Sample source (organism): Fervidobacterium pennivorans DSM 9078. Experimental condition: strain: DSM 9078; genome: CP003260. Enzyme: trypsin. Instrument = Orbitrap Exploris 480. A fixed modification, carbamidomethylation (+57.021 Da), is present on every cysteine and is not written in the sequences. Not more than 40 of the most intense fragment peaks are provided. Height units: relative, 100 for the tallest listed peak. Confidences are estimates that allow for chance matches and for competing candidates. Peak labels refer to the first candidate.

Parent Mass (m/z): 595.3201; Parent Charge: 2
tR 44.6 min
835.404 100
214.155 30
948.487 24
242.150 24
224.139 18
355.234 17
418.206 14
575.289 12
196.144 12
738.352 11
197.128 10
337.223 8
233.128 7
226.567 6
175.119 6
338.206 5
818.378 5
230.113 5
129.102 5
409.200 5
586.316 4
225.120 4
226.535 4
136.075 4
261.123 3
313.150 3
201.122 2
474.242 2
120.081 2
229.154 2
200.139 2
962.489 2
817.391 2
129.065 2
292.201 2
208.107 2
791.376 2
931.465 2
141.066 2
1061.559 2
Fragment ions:
y1 +R	175.119
y4 +NNA	474.242
y5 +T	575.289
y6 +Y	738.352
y7 +P	835.404
y7++	418.206
y8 +L	948.487
b2 +QL	242.150
b3 +L	355.234
y7-H2O	817.391
y7-NH3	818.378
y7-H2O++	409.200
y8-NH3	931.465
b2-H2O	224.139
b2-NH3	225.120
b3-H2O	337.223
b3-NH3	338.206
a2	214.155
p-H2O++	586.316
PY-CO internal	233.128
PY internal	261.123
imm. Y	136.075
Peptide candidates:
1. QLLPYTNNAR (99%)
Mods: none
Formula: C52H84N16O16
Monoisotopic mass: 1188.6251 Da
Error: +0.4 ppm
Backbone bonds with an ion: 6 of 9
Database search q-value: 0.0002
Taxon: Fervidobacterium pennivorans
Observed mass: 1188.626 Da